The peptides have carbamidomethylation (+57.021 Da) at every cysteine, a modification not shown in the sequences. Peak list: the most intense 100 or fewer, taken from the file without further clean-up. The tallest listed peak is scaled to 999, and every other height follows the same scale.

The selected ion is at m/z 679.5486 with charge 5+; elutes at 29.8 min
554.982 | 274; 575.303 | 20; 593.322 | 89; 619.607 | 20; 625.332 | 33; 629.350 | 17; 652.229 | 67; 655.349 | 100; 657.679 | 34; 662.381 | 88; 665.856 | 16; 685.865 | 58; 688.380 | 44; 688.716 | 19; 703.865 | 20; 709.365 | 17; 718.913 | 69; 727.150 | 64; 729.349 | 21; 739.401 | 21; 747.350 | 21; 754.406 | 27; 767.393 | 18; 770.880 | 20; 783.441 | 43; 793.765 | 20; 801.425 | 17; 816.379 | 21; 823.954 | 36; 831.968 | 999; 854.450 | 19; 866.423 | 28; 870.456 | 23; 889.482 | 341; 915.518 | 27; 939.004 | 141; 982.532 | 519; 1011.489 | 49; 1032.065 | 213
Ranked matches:
  (ac)-MEPVSSWGNTSLVSVDPEIHDLIEKEKRR [good, 90%]
Mods: acetylation on the N-terminus | Calculated monoisotopic mass: 3392.7035 Da | Share of listed intensity explained: 72% | Neutral mass: 3392.707 Da
Ions assigned: 662.381 y10++; 783.441 y12++ +EI; 831.968 y13++ +P; 554.982 y13+++; 889.482 y14++ +D; 593.322 y14+++; 982.532 y16++ +SV; 1032.065 y17++ +V; 688.380 y17+++; 688.716 y17+++ 13C

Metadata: organism=Arabidopsis thaliana. Sample conditions: material: rosette leaf, StrepTactin affinity eluate. For digestion, trypsin was used. For these measurements the instrument was Q Exactive.